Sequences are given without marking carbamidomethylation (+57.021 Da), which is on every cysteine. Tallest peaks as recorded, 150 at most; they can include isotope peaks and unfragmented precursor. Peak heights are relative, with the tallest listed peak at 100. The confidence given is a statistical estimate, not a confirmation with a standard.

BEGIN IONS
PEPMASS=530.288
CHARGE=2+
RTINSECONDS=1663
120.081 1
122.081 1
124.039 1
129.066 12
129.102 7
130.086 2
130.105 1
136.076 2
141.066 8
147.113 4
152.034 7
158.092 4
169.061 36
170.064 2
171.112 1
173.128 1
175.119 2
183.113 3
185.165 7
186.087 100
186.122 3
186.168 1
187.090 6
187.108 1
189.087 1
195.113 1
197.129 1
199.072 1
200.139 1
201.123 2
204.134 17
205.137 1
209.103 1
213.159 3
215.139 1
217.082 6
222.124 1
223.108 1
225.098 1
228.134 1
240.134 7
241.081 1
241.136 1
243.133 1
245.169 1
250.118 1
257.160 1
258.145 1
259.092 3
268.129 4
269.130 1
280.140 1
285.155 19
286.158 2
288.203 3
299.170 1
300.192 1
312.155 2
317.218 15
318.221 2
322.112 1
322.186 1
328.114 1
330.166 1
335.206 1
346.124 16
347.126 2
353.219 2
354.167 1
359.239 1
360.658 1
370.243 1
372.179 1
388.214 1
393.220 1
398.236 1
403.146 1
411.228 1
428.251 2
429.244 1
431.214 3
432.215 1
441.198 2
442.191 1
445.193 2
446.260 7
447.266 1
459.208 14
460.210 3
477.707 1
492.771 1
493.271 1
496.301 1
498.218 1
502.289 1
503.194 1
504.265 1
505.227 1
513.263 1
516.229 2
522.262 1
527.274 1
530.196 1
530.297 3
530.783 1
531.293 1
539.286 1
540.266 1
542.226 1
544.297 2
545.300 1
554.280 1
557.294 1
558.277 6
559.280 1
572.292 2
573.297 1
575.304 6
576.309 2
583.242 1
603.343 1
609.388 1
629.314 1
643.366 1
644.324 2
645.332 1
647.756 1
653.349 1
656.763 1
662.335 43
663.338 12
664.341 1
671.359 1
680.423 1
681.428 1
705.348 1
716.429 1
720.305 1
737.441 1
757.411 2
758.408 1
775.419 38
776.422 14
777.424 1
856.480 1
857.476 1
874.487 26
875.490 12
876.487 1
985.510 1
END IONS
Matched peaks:
m/z 147.113: y1+
m/z 204.134: y2+
m/z 317.218: y3+
m/z 446.260: y4+
m/z 575.304: y5+
m/z 662.335: y6+
m/z 775.419: y7+
m/z 388.214: y7++
m/z 874.487: y8+
m/z 186.087: b2+
m/z 285.155: b3+
m/z 398.236: b4+
m/z 129.102: y1-H2O+
m/z 130.086: y1-NH3+
m/z 186.122: y2-H2O+
m/z 187.108: y2-NH3+
m/z 300.192: y3-NH3+
m/z 428.251: y4-H2O+
m/z 557.294: y5-H2O+
m/z 558.277: y5-NH3+
m/z 644.324: y6-H2O+
m/z 757.411: y7-H2O+
m/z 856.480: y8-H2O+
m/z 492.771: y9-H2O++
m/z 169.061: b2-NH3+
m/z 268.129: b3-NH3+
m/z 158.092: a2+
m/z 257.160: a3+
m/z 370.243: a4+
m/z 171.112: int(IG)
m/z 173.128: int(IS-CO)
m/z 183.113: int(IS-H2O)
m/z 185.165: int(VI-CO)
m/z 189.087: int(SE-CO)
m/z 199.072: int(SE-H2O)
m/z 200.139: int(QV-CO)
m/z 201.123: int(IS)
m/z 213.159: int(VI)
m/z 215.139: int(EI-CO)
m/z 217.082: int(SE)
m/z 228.134: int(QV)
m/z 241.081: int(EE-H2O)
m/z 243.133: int(EI)
m/z 259.092: int(EE)
m/z 312.155: int(ISE-H2O)
m/z 328.114: int(SEE-H2O)
m/z 330.166: int(ISE)
m/z 346.124: int(SEE)
m/z 354.167: int(EEI-H2O)
m/z 372.179: int(EEI)
m/z 459.208: int(ISEE)
m/z 130.105: y1-H2O+ isotope
m/z 170.064: b2-NH3+ isotope
m/z 186.168: int(VI-CO) isotope
m/z 187.090: b2+ isotope
m/z 205.137: y2+ isotope
m/z 269.130: b3-NH3+ isotope
m/z 286.158: b3+ isotope
m/z 318.221: y3+ isotope
m/z 347.126: int(SEE) isotope
m/z 447.266: y4+ isotope
m/z 460.210: int(ISEE) isotope
m/z 493.271: y9-H2O++ isotope
m/z 559.280: y5-NH3+ isotope
m/z 576.309: y5+ isotope
m/z 645.332: y6-H2O+ isotope
m/z 663.338: y6+ isotope
m/z 664.341: y6+ 2nd isotope
m/z 758.408: y7-H2O+ isotope
m/z 776.422: y7+ isotope
m/z 777.424: y7+ 2nd isotope
m/z 857.476: y8-H2O+ isotope
m/z 875.490: y8+ isotope
m/z 876.487: y8+ 2nd isotope
Top candidate: GQVISEEIGK (99%)
PTMs: none
Matched intensity: 82%

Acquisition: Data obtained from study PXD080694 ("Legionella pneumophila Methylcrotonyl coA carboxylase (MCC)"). Organisms in this study: Legionella pneumophila subsp. pneumophila and Legionella pneumophila subsp. pneumophila str. Philadelphia 1. Sample conditions: strain: Philadelphia 1 (ATCC 33152); extract: StrepXT affinity purification, SDS-PAGE gel band. The protease here was trypsin. Instrument: Orbitrap Exploris 240.